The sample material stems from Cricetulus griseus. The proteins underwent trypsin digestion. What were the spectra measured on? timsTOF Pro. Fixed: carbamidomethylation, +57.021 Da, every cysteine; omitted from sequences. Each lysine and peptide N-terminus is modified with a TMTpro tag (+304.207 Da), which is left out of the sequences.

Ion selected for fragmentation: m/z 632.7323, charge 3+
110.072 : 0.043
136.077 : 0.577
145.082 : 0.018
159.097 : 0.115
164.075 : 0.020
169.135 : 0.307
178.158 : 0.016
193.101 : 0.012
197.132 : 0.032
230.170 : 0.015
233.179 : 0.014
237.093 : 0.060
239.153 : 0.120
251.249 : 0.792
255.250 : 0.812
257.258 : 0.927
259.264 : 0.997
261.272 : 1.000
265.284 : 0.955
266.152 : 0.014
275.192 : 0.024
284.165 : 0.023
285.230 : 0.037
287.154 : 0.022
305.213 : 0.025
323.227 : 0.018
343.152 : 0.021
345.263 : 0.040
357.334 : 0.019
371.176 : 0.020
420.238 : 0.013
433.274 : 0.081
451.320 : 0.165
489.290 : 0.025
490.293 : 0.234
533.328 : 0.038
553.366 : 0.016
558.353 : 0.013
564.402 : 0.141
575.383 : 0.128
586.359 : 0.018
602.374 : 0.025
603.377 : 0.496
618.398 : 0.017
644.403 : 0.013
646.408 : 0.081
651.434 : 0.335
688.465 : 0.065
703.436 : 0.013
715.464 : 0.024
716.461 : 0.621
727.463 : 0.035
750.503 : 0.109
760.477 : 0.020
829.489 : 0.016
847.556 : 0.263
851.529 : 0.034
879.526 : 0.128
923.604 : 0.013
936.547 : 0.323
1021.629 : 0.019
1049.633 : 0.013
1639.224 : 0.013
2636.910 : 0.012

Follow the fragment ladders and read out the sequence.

Taking the precursor at m/z 632.7323 with its charge of 3+, we get a neutral mass of 1895.175 Da.

y series, read from the C-terminus, beginning at water plus a proton (19.018):
y1 451.320: +432.302 = K(+304.21)
y2 564.402: +113.082 = L/I
y3 651.434: +87.032 = S
y4 750.503: +99.069 = V
y5 847.556: +97.053 = P
The gap from the last y ion to the whole peptide (MH+) is 1048.63, which corresponds to an unassigned stretch

From a start of one proton (1.007), the b ions read from the N-terminal end:
b1 433.274: +432.267 = Q with the terminal +304.21
b2 490.293: +57.019 = G
b3 603.377: +113.084 = L/I
b4 716.461: +113.084 = L/I
b5 879.526: +163.065 = Y
b6 936.547: +57.021 = G
b7 1049.633: +113.086 = L/I

Match = QGLLYGIPVSLK, mass (calc.) = 1895.174 Da. Note that the steps do not separate L from I.

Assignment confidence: 99%
Assigned peaks:
136.077	imm Y
305.213	whole tag
433.274	b1
451.320	y1
490.293	b2
564.402	y2
575.383	a3
603.377	b3
651.434	y3
688.465	a4
716.461	b4
750.503	y4
847.556	y5
851.529	a5
879.526	b5
936.547	b6
1021.629	a7
1049.633	b7